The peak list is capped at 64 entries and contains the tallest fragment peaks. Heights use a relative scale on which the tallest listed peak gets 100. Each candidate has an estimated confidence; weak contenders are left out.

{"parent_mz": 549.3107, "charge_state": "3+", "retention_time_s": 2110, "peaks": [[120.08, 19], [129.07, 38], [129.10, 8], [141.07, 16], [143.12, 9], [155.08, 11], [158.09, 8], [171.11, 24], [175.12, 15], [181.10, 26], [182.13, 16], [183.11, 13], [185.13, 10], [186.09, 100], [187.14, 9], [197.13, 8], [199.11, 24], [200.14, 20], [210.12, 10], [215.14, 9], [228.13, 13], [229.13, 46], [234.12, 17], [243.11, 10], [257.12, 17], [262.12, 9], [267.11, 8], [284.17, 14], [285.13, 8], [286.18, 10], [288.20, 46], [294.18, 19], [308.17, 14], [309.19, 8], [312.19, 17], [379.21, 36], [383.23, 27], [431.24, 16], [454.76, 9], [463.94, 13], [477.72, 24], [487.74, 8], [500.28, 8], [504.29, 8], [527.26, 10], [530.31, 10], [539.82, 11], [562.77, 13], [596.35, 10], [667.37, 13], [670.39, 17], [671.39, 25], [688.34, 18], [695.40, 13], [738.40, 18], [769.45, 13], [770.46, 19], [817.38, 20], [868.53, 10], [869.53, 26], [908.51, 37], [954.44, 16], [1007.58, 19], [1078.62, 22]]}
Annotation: y2 +HK at 284.17, y3 +F at 431.24, y4 +V at 530.31, y5 +H at 667.37, y8++ +GIA at 454.76, y9 +V at 1007.58, y9++ at 504.29, y10 +A at 1078.62, y11++ +L at 596.35, y13++ +PT at 695.40, b2 +AG at 129.07, b3 +G at 186.09, b4 +A at 257.12, y1-H2O at 129.10, a3 at 158.09, a4 at 229.13, int AVG at 228.13, int TLA at 286.18, int PTL-H2O at 294.18, int AHV at 308.17, int PTL at 312.19, int GIAH at 379.21, int APTL at 383.23, imm(F) at 120.08
Best hit: AGGAPTLAVGIAHVFHK, near certain
Elemental formula: C76H120N22O19
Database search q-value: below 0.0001
Neutral mass: 1644.910 Da
Residues the ladder does not order: A1-G2, P5-T6, G10-A12, H16-K17

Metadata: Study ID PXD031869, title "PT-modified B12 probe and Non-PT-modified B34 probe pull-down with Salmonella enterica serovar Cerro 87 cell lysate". The analysed material came from Salmonella enterica subsp. enterica serovar Cerro. Sample conditions: strain: Cerro 87; material: cell lysate pull-down; medium: LB; treatment: PT-modified DNA probe B12 pull-down. Cleaved with trypsin. Instrument | Q Exactive.